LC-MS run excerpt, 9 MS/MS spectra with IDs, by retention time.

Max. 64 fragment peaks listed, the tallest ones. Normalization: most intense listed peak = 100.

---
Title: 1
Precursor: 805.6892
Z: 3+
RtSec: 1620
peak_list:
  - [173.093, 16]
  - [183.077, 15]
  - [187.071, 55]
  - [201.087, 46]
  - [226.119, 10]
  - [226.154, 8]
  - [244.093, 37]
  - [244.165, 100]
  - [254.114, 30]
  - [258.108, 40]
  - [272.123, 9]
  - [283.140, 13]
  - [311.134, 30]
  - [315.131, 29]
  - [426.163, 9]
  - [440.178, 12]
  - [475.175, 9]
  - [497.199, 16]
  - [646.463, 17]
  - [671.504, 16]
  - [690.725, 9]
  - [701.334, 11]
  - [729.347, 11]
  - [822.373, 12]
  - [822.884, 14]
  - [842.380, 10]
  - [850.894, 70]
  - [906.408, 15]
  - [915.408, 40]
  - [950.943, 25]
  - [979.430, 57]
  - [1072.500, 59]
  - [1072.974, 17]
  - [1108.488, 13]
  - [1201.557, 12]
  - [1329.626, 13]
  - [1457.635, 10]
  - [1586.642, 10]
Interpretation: EAAGEGAEGGEQQEGGEKAEEQPK (99%)
Elemental formula: C96H151N29O44
Bond coverage: 13 of 23
Protein's organism: Chlamydomonas reinhardtii
What each peak is:
y2 244.165
y6 701.334
y11 1201.557
y12 1329.626
y13^2 729.347
y15^2 822.373
y16^2 850.894
y17^2 915.408
y18^2 950.943
y19^2 979.430
b2 201.087
b3 272.123
b17 1586.642
y2-H2O 226.154
y16-NH3^2 842.380
y17-H2O^2 906.408
b2-H2O 183.077
b3-H2O 254.114
b4-H2O 311.134
b5-H2O 440.178
b6-H2O 497.199
a2 173.093
int(GE) 187.071
int(QP) 226.119
int(GEG) 244.093
int(EQ) 258.108
int(GEQ) 315.131

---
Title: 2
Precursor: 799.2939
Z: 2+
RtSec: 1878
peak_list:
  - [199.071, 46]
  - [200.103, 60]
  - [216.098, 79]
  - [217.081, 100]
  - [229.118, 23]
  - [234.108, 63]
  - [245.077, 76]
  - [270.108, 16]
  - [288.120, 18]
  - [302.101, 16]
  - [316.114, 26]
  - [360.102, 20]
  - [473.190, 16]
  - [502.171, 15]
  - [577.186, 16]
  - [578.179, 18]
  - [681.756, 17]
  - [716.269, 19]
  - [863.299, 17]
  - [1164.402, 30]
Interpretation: IDDEDQM(+15.99)GEDEAQS (90%)
Elemental formula: C60H92N16O33S
Bond coverage: 6 of 13
Protein's organism: Chlamydomonas reinhardtii
What each peak is:
y2 234.108
b2 229.118
b4 473.190
b6 716.269
b7 863.299
b10 1164.402
y2-H2O 216.098
y2-NH3 217.081
y3-NH3 288.120
int(AQ) 200.103
int(DE) 245.077
int(DEA) 316.114
int(DDE) 360.102

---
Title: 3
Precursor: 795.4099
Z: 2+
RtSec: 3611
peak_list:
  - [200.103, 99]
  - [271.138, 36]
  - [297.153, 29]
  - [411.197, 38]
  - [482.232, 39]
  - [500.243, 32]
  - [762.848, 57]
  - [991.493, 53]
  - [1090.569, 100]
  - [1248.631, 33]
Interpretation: AGAAASAVQSTAASAVEK (90%)
Elemental formula: C65H112N20O26
Bond coverage: 5 of 17
Protein's organism: Chlamydomonas reinhardtii
What each peak is:
y10 991.493
y11 1090.569
y13 1248.631
b3 200.103
b4 271.138
b7 500.243
b6-H2O 411.197
b7-H2O 482.232

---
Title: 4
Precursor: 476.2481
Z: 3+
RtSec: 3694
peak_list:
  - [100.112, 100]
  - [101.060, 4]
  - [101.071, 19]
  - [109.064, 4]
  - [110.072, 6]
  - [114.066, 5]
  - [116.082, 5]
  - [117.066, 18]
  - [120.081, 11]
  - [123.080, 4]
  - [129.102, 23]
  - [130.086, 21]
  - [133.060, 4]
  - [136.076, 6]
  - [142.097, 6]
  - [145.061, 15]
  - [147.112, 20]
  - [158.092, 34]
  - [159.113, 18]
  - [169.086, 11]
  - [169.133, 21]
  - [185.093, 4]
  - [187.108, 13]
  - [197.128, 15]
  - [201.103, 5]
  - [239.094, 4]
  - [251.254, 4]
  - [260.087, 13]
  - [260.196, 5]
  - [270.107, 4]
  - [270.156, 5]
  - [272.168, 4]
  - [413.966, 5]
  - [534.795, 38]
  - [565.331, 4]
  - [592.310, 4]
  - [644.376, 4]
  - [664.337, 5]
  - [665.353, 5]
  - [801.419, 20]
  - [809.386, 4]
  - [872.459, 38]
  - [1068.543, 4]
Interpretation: VSGDPVAHQEFLK (99%)
Elemental formula: C64H99N17O20
Bond coverage: 8 of 12
Protein's organism: Chlamydomonas reinhardtii
What each peak is:
y1 147.112
y2 260.196
y6 801.419
y7 872.459
y9^2 534.795
y10^2 592.310
y12^2 664.337
b2 187.108
y1-H2O 129.102
y1-NH3 130.086
a2 159.113
int(SGD) 260.087
int(GDP) 270.107
immonium Q 101.071
immonium H 110.072
immonium F 120.081

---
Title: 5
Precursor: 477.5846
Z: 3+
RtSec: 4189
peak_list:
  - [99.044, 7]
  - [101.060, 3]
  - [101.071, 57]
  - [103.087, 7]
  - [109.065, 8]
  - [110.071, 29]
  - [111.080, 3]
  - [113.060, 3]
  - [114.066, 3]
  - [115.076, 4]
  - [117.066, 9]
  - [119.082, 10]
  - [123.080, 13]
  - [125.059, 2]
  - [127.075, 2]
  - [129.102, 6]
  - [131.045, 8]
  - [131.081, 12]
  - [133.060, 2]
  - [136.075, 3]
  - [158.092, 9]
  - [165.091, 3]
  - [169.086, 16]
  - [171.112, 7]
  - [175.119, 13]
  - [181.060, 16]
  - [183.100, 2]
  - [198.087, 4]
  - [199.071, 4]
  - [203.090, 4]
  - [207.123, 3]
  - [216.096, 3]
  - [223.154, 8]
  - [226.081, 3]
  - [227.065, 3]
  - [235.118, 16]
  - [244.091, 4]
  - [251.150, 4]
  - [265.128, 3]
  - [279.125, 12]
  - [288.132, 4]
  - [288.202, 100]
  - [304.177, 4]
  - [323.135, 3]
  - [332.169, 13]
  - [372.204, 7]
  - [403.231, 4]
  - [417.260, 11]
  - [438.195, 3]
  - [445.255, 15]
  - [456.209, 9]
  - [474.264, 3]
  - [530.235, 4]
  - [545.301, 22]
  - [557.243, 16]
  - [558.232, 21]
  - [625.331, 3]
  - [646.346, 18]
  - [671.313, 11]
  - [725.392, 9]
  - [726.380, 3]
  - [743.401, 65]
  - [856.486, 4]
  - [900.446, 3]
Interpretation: QDPPHIPTAADIR (99%)
Elemental formula: C62H99N19O20
Bond coverage: 10 of 12
Protein's organism: Chlamydomonas reinhardtii
What each peak is:
y1 175.119
y2 288.202
y3 403.231
y4 474.264
y5 545.301
y6 646.346
y7 743.401
y7^2 372.204
y8 856.486
b2 244.091
b4 438.195
b5^2 288.132
y1-NH3 158.092
y7-H2O 725.392
y7-NH3 726.380
b2-H2O 226.081
b2-NH3 227.065
b3-H2O 323.135
b5-H2O 557.243
b5-NH3 558.232
b5-H2O^2 279.125
b6-NH3 671.313
a1 101.071
a2 216.096
int(PH-CO) 207.123
int(HI-CO) 223.154
int(PH) 235.118
int(HI) 251.150
int(PPH) 332.169
int(PPHI) 445.255
int(PTAAD) 456.209
immonium H 110.071

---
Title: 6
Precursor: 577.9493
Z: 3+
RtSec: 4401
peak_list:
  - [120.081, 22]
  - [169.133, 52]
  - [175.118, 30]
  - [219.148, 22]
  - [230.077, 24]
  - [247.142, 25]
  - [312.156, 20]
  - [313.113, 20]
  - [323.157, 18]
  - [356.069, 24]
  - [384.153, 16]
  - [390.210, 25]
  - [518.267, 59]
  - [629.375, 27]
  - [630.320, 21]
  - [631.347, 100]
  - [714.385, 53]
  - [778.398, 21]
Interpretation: NDTAAPVDGLM(+15.99)IQTNR (90%)
Elemental formula: C70H118N22O27S
Bond coverage: 7 of 15
Protein's organism: Chlamydomonas reinhardtii
What each peak is:
y1 175.118
y3 390.210
y4 518.267
y5 631.347
y6 778.398
y11^2 630.320
b2 230.077
y6-CH4SO 714.385
b3-H2O 313.113
b4-H2O 384.153
int(PVD) 312.156

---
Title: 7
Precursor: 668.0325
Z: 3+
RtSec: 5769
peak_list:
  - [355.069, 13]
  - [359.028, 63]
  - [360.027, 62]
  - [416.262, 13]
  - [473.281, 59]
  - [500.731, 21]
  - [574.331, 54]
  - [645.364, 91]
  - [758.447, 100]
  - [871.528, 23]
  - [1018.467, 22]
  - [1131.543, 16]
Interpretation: TADKEVTADSLIIATGAVAR (90%)
Elemental formula: C85H148N24O31
Bond coverage: 7 of 19
Protein's organism: Chlamydomonas reinhardtii
What each peak is:
y4 416.262
y5 473.281
y6 574.331
y7 645.364
y8 758.447
y9 871.528
b10 1018.467
b11 1131.543
b10-H2O^2 500.731

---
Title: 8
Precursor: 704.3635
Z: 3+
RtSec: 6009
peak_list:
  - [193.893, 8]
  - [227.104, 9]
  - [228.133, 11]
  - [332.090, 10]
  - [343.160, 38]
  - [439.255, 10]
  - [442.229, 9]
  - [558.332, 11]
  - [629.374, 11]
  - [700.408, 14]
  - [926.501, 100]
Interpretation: VQDVPIIDM(+15.99)SAPEAAAAAAVR (90%)
Elemental formula: C90H151N25O31S
Bond coverage: 7 of 20
Protein's organism: Chlamydomonas reinhardtii
What each peak is:
y6 558.332
y7 629.374
y8 700.408
y10 926.501
b2 228.133
b3 343.160
b4 442.229
int(PE) 227.104
int(PIID) 439.255

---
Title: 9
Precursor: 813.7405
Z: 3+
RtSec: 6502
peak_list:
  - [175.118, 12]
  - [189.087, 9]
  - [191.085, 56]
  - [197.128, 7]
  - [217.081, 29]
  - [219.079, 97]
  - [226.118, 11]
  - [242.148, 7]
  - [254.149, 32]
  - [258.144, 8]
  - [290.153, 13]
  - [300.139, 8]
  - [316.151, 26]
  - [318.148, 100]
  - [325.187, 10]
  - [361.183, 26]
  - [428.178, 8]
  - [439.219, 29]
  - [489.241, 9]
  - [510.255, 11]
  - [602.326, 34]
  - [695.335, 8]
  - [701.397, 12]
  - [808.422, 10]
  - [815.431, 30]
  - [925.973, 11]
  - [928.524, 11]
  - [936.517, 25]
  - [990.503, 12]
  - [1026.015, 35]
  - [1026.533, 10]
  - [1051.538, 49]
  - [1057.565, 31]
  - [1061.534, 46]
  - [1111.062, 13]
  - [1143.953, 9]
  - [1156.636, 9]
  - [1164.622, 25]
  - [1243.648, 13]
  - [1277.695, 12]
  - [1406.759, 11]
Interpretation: M(+15.99)AVAAETNTQELIDKLNAAYEK (99%)
Elemental formula: C104H171N27O38S
Bond coverage: 14 of 21
Protein's organism: Chlamydomonas reinhardtii
What each peak is:
y3 439.219
y4 510.255
y6 695.335
y7 808.422
y8 936.517
y9 1051.538
y10 1164.622
y11 1277.695
y12 1406.759
y16^2 925.973
y17^2 990.503
y18^2 1026.015
y19^2 1061.534
y20^2 1111.062
b2 219.079
b3 318.148
y2-H2O 258.144
b3-CH4SO 254.149
b3-H2O 300.139
b4-CH4SO 325.187
a2 191.085
a3 290.153
int(AVA) 242.148

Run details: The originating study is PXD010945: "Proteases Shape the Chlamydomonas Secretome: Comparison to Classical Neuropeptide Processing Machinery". The sample comes from Chlamydomonas reinhardtii. The sample: material: soluble secretome of mating gametes; extract: SDS-PAGE gel slice, tryptic digest. The enzyme used for digestion was trypsin. Spectra were acquired on Orbitrap Fusion.